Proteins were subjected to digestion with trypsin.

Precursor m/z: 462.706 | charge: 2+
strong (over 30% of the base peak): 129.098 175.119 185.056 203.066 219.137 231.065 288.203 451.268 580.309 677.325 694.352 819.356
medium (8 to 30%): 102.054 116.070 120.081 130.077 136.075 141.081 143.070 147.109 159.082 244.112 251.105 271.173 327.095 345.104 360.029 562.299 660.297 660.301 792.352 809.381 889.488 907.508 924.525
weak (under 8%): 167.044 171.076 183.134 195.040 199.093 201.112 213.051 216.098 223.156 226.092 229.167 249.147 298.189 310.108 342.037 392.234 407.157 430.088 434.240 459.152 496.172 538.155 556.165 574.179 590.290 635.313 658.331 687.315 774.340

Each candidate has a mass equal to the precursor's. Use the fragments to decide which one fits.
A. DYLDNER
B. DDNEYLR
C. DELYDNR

B

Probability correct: 99%
Ion assignments: 102.05 is immonium E, 136.08 is immonium Y, 175.12 is y1, 203.07 is a2, 213.05 is b2-18, 231.07 is b2, 271.17 is y2-17, 288.20 is y2, 327.10 is b3-18, 345.10 is b3, 407.16 is internal NEY, 434.24 is y3-17, 451.27 is y3, 562.30 is y4-18, 580.31 is y4, 677.33 is y5-17, 694.35 is y5, 792.35 is y6-17, 809.38 is y6